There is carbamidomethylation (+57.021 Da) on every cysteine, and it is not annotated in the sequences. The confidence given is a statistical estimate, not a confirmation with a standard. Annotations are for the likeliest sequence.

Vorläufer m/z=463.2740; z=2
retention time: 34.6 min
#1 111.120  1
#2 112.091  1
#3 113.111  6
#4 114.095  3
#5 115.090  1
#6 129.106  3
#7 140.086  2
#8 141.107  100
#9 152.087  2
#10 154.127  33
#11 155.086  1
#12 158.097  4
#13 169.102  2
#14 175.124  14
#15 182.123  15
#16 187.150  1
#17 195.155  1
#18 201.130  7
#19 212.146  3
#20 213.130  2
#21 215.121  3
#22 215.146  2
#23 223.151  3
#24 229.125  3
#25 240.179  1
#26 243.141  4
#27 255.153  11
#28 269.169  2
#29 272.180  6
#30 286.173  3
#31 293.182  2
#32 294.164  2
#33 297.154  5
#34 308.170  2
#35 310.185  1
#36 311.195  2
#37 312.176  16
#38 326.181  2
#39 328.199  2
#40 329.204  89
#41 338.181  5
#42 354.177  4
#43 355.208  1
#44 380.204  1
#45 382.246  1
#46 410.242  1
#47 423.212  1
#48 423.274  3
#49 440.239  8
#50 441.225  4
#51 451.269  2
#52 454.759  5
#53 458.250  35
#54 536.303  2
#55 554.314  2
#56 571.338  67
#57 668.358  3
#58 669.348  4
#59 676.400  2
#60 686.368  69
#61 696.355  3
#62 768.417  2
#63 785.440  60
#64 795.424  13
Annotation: {"328.199": "y3-NH3", "454.759": "p-NH3++"}
Suggested sequence: (carb)-PVDLLGIR [possible, 60%]
Neutral mass: 924.533 Da

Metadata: The sample was obtained from Homo sapiens. Enzyme used for proteolysis: trypsin. The spectra were recorded with HCD fragmentation.